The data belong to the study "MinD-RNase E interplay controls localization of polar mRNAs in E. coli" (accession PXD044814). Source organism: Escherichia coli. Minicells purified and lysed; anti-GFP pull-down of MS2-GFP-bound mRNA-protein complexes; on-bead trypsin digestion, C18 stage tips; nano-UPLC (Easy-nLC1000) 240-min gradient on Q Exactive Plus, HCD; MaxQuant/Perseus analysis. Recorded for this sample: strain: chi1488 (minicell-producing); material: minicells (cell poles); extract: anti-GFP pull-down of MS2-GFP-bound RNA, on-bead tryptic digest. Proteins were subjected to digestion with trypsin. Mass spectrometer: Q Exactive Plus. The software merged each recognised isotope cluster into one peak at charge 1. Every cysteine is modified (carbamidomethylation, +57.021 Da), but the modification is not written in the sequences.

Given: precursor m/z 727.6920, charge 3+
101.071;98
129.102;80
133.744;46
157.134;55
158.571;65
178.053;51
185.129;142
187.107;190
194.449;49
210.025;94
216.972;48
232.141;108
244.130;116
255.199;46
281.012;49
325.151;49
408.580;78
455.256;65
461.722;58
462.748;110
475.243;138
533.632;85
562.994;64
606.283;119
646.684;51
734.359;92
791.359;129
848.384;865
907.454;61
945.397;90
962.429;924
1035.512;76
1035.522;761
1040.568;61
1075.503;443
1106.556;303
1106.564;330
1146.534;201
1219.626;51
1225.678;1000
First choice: LAIAHSADQQALNGGQMGWGR
Confidence: secure, 99%
Formula: C92H145N31O29S; Theoretical neutral mass: 2180.0545 Da; Error: -0.2 ppm; Share of listed intensity explained: 60%; Bonds covered: 10 of 20; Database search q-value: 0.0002; Protein match: Chaperone SurA (surA, P0ABZ8); Measured neutral mass: 2180.054 Da
Ions assigned:
m/z 232.141: y2+
m/z 475.243: y4+
m/z 606.283: y5+
m/z 791.359: y7+
m/z 848.384: y8+
m/z 962.429: y9+
m/z 1075.503: y10+
m/z 1146.534: y11+
m/z 185.129: b2+
m/z 907.454: b9+
m/z 1035.522: b10+
m/z 1106.556: b11+
m/z 1219.626: b12+
m/z 945.397: y9-NH3+
m/z 157.134: a2+
m/z 101.071: Imm-Q